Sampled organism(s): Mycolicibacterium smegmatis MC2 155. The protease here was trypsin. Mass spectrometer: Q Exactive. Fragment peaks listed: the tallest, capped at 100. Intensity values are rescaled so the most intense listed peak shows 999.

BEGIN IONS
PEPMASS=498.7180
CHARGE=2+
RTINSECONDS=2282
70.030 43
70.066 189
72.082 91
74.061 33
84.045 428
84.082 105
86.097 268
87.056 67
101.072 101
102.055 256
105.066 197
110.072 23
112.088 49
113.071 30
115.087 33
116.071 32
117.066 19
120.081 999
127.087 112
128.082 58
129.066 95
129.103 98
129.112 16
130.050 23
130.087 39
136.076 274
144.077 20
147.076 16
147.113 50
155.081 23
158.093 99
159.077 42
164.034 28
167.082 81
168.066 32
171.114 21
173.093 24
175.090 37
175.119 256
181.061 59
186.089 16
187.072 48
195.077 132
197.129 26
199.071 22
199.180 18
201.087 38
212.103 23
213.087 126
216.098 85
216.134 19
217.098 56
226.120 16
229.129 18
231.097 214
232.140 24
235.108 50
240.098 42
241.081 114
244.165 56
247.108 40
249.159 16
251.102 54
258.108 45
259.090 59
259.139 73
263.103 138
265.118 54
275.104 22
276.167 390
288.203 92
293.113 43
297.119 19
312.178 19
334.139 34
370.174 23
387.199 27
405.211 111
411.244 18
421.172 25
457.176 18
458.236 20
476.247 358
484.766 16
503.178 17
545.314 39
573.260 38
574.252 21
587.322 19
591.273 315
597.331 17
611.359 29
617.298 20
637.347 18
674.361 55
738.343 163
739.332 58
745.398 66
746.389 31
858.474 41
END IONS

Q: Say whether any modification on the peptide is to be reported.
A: No.

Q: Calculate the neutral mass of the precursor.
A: 995.421 Da, calculated as (m/z − 1.00728) × 2.

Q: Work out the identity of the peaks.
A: 175.12 -> y1+ | 276.17 -> y2+ | 405.21 -> y3+ | 476.25 -> y4+ | 591.27 -> y5+ | 738.34 -> y6+ | 259.09 -> b2+ | 158.09 -> y1-NH3+ | 259.14 -> y2-NH3+ | 387.20 -> y3-H2O+ | 458.24 -> y4-H2O+ | 573.26 -> y5-H2O+ | 574.25 -> y5-NH3+ | 241.08 -> b2-H2O+ | 503.18 -> b4-H2O+ | 102.06 -> a1+ | 231.10 -> a2+ | 159.08 -> internal DA-CO | 173.09 -> internal AE-CO | 187.07 -> internal DA | 201.09 -> internal AE | 235.11 -> internal FD-CO | 263.10 -> internal FD | 334.14 -> internal FDA | 74.06 -> T immonium | 84.05 -> E-H2O immonium | 112.09 -> R-NH3 immonium | 120.08 -> F immonium

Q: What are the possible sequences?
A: {"EEFDAETR": "99%"}